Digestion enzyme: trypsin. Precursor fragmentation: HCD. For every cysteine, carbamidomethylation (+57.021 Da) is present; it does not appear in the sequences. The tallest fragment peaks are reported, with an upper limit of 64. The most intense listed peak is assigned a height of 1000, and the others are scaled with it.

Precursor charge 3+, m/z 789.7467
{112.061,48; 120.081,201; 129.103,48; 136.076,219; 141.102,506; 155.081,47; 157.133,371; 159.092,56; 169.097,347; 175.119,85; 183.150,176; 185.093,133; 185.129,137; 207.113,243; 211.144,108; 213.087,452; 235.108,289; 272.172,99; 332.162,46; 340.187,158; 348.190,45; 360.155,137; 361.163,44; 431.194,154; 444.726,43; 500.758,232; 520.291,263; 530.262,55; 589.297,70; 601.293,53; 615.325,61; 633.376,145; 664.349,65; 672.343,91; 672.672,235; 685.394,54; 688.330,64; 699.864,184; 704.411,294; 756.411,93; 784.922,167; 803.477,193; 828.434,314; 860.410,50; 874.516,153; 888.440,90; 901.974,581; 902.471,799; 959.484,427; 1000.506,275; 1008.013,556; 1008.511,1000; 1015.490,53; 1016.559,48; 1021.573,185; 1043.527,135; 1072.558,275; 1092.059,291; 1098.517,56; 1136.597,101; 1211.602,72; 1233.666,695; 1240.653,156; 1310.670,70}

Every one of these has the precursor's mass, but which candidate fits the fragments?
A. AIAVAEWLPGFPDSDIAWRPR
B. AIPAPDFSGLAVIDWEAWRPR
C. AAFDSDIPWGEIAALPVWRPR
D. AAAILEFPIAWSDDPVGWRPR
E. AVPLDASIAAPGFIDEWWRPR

Option B, AIPAPDFSGLAVIDWEAWRPR. b and y ions matched in the spectrum: 5 for A, 16 for B, 2 for C, 2 for D and 2 for E.

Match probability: 0.99
Peak annotations:
- y1 +R, 175.12
- y2 +P, 272.17
- y5 +AWR, 685.39
- y7 +WE, 1000.51
- y7++, 500.76
- y10++ +VID, 664.35
- y11++ +A, 699.86
- y12++ +L, 756.41
- y13++ +G, 784.92
- y14++ +S, 828.43
- y15++ +F, 901.97
- y16++ +D, 959.48
- y17++ +P, 1008.01
- y18++ +A, 1043.53
- y19++ +P, 1092.06
- b2 +AI, 185.13
- y8-NH3, 1098.52
- y9-NH3, 1211.60
- y10-NH3, 1310.67
- a2, 157.13
- internal PDF, 360.16
- internal APDF, 431.19
- F immonium, 120.08
- W immonium, 159.09
- y15++ isotope, 902.47
- y17++ isotope, 1008.51